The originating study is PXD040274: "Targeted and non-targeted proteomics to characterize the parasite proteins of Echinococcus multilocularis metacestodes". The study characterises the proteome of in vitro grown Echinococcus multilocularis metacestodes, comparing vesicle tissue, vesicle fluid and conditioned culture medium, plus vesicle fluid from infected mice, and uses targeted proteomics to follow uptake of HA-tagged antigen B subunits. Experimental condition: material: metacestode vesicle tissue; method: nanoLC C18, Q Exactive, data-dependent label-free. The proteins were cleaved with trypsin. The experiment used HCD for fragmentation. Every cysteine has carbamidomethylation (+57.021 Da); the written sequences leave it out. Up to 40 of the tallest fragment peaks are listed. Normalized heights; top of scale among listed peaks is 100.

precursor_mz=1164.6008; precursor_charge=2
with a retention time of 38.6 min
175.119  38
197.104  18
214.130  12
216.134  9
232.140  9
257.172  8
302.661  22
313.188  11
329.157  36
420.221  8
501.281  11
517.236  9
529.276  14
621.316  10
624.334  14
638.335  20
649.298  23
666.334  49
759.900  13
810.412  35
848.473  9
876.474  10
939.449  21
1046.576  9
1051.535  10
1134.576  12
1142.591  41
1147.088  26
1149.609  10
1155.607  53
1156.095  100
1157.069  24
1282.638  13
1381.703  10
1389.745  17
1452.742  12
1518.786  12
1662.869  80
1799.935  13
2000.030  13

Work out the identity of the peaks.
y1 +R (175.119) | y4 +GST (420.221) | y7 +LYN (810.412) | y8 +E (939.449) | y11 +TLE (1282.638) | y12 +V (1381.703) | y13 +A (1452.742) | y15 +PL (1662.869) | y16 +H (1799.935) | y18 +TV (2000.030) | b2 +GR (214.130) | b3 +D (329.157) | b5 +TV (529.276) | b6 +H (666.334) | b8 +PL (876.474) | b10 +AV (1046.576) | b13 +TLE (1389.745) | b14 +E (1518.786) | b14++ (759.900) | y5-NH3 (517.236) | b2-NH3 (197.104) | b6-NH3 (649.298) | a5 (501.281) | a6 (638.335) | a8 (848.473) | precursor-H2O++ (1155.607) | precursor-NH3++ (1156.095)

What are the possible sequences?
{"GRDTVHPLAVTLEELYNGSTR": "very high"}

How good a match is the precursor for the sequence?
With a calculated m/z of 1164.6008, the error comes to 0.0 ppm.

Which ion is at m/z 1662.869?
m/z 1662.869 = y15; the last 15 residues (PLAVTLEELYNGSTR), charge 1+.

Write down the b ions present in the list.
b2, b3, b5, b6, b8, b10, b13 and b14.

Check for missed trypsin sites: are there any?
The missed-cleavage count is 1, with no cut after R2.